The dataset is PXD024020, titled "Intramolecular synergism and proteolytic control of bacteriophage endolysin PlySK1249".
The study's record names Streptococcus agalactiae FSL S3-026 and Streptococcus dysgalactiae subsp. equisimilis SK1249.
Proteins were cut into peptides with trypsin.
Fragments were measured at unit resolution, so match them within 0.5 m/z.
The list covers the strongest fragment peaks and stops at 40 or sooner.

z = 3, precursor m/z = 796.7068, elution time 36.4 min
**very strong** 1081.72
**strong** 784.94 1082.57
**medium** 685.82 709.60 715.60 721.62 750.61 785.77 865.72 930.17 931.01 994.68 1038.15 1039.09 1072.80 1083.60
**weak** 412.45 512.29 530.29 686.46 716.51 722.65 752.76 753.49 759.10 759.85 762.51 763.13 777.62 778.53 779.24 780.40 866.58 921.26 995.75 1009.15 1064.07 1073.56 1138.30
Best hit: LLSSEEETETTSEEPKPEPQK, probability 90%
Error: -10.1 ppm
Backbone bonds with an ion: 10 of 20
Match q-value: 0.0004
Observed mass: 2387.099 Da
Peak assignments: {"y19++ or y9+": 1081.72, "y16++": 930.17, "y18++": 1038.15, "y19+++": 721.62, "y15++": 865.72, "y17++": 994.68, "y13++": 750.61, "y12++": 685.82, "y20++": 1138.30, "y7++": 412.45, "b5+": 530.29, "b18++": 1009.15}